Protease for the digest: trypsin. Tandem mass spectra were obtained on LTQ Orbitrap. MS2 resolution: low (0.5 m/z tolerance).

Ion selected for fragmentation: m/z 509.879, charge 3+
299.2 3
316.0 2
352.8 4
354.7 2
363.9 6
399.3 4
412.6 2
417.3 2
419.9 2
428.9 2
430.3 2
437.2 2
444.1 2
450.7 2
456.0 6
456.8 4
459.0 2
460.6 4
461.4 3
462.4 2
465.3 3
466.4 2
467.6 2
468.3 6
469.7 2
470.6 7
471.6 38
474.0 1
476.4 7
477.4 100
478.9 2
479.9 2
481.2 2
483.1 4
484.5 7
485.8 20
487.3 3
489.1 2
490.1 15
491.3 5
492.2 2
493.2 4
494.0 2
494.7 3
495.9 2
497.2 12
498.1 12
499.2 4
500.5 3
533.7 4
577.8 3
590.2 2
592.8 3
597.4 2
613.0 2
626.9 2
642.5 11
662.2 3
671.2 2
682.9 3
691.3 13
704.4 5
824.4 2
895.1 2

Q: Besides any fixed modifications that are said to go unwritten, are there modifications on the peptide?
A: Yes; phosphorylation on S4.

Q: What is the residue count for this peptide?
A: The peptide is 11 residues long.

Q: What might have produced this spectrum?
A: RQNS[Phospho]EENQWEK
P(correct): 0.99

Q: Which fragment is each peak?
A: b5-H3PO4++ = 299.2 | y5++ = 352.8 | b6-H3PO4++ = 363.9 | b3+ = 399.3 | b4-H3PO4+ = 468.3 | prec-H3PO4+++ = 477.4 | b9-H3PO4++ = 577.8 | b10-H3PO4++ = 642.5 | b10++ = 691.3 | y5+ = 704.4